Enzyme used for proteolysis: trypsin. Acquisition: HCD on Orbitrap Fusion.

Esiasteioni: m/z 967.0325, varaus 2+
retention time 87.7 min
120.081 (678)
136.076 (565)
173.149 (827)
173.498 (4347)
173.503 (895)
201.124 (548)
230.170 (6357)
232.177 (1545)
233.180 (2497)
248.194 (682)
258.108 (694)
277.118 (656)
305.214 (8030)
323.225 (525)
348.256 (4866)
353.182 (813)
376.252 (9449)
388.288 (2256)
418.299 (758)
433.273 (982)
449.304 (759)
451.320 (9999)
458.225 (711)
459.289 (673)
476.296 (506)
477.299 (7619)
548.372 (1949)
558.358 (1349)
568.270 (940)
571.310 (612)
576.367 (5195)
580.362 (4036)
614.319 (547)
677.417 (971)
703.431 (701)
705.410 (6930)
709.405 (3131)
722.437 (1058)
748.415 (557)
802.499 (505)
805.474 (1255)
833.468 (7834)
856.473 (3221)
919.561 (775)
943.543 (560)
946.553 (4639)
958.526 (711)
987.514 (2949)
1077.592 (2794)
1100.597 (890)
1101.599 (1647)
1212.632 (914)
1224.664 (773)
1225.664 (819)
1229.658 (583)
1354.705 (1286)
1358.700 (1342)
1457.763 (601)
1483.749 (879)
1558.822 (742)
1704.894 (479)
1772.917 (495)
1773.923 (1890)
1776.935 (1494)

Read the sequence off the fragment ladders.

The precursor appears at m/z 967.0325 with charge 2+; its neutral mass is 1932.050 Da.

We read the y series from the C-terminus, starting from water plus a proton (19.018):
y1 451.320: +432.302 = K(+304.21)
y2 580.362: +129.042 = E
y3 709.405: +129.043 = E
y4 856.473: +147.068 = F
y5 987.514: +131.041 = M
y6 1100.597: +113.083 = L/I
Subtract the last y ion from the whole peptide (MH+): 832.46 = a stretch of undetermined residues

b ladder from the N-terminus, baseline proton = 1.007:
b1 376.252: +375.245 = A with the terminal +304.21
b2 477.299: +101.047 = T
b3 576.367: +99.068 = V
b4 705.410: +129.043 = E
b5 833.468: +128.058 = Q
b6 946.553: +113.085 = L/I
b7 1077.592: +131.039 = M
b8 1224.664: +147.072 = F
Spacing between the final b ion and MH+ minus water: 690.38 = a stretch of undetermined residues

So the match is [TMTpro]-ATVEQLMFEEK[TMTpro], and its mass works out to 1932.052 Da. The steps do not tell L from I, so the letters chosen there are not shown by the ladders.

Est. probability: 99%
Fragment annotation: 120.08 Imm-F | 201.12 TV internal | 258.11 EQ internal | 277.12 FE internal | 305.21 whole tag | 348.26 a1 | 376.25 b1 | 449.30 a2 | 451.32 y1 | 458.23 TVEQ internal | 459.29 b2-H2O | 477.30 b2 | 548.37 a3 | 558.36 b3-H2O | 576.37 b3 | 580.36 y2 | 677.42 a4 | 705.41 b4 | 709.41 y3 | 805.47 a5 | 833.47 b5 | 856.47 y4 | 946.55 b6 | 958.53 precursor-NH3 2+ | 987.51 y5 | 1077.59 b7 | 1100.60 y6 | 1224.66 b8 | 1225.66 b8 M+1